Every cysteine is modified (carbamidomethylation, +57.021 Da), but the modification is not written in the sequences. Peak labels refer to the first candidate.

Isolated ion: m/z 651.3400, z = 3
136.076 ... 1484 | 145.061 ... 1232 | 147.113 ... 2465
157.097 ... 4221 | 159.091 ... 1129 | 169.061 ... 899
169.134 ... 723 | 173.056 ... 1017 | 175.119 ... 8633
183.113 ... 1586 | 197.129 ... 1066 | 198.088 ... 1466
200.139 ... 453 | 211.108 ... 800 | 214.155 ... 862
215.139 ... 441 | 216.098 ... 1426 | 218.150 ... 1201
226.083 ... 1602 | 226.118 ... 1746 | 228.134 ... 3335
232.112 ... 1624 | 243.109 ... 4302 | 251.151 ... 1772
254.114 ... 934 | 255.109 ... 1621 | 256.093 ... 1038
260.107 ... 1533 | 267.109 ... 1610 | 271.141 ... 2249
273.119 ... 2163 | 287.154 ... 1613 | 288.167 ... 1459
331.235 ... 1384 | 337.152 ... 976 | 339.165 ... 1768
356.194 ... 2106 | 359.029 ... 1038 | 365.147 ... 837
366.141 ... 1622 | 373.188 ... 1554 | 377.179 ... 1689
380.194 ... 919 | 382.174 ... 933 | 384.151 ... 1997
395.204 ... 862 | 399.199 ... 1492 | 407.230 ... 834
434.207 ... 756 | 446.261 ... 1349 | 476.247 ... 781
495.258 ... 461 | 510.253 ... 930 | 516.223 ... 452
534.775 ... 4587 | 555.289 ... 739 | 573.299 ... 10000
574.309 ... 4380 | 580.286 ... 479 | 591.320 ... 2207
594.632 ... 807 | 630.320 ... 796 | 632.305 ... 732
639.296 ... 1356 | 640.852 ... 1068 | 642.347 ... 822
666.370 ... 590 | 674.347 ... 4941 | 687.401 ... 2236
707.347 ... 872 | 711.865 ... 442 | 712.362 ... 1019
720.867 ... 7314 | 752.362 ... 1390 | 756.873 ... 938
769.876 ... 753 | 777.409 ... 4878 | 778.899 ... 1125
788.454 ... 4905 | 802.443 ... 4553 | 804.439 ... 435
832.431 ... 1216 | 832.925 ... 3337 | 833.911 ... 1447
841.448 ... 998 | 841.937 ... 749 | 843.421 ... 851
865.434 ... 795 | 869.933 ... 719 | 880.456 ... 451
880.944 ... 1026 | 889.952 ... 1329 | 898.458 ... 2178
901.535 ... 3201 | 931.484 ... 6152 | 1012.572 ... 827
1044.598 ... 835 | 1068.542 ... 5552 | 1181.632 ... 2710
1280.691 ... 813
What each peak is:
b1+	157.097
internal PV-CO	169.134
y1+	175.119
internal PV	197.129
internal CV-CO	232.112
internal NQ	243.109
internal LH	251.151
b2-NH3+	254.114
internal CV	260.107
internal HE	267.109
b2+	271.141
y2-NH3+	273.119
y5++	287.154
internal NQL	356.194
internal LCV	373.188
y3+	377.179
internal LHE	380.194
b3-NH3+	382.174
internal HEK	395.204
b3+	399.199
y4+	476.247
b4-NH3+	495.258
internal CVLH	510.253
internal NQLC	516.223
y9++	534.775
y5-H2O+	555.289
y5+	573.299
y10++	591.320
y11++	640.852
y6+	674.347
y12-H2O++	711.865
y12++	720.867
y13++	777.409
y7+	802.443
y14-H2O++	832.431
y14-NH3++	832.925
b15-NH3++	880.944
y15-NH3++	889.952
y15++	898.458
y8+	931.484
y9+	1068.542
y10+	1181.632
y11+	1280.691
Putative peptide: (carb)-LNQLCVLHEKTPVSDR
Estimated confidence: confident, 99%
Precursor error: +1.9 ppm | Taxon: Homo sapiens | Residues whose order the peaks leave open: S14-D15

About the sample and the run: Source organism: Homo sapiens. These are HCD spectra.